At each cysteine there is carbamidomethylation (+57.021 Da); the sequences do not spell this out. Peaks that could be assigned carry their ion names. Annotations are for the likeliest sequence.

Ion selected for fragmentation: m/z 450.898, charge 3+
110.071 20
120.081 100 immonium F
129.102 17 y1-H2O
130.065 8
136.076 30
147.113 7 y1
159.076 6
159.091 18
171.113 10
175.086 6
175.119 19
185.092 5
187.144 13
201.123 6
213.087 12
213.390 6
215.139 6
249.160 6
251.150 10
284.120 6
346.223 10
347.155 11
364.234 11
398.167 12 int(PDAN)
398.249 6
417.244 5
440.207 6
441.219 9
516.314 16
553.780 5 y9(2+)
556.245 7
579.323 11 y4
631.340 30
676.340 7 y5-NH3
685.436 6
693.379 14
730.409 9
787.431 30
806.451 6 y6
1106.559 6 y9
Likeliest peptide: FPDANLNEFRK
Certainty: almost certain, 99%
Modified residues: none | Molecular formula: C61H91N17O18 | Calculated monoisotopic mass: 1349.6728 Da | From protein: Chloride intracellular channel (DPMN_043868, A0A9D4D3I0) | Protein positions: 248-258 | Protein's organism: Dreissena polymorpha | Order taken from the database: F1-P2, D3-N5, L6-N7, E8-R10

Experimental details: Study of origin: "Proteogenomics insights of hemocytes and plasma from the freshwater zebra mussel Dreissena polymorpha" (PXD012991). The biological source of the sample is Dreissena polymorpha. Digested with trypsin. MS instrument: Q Exactive.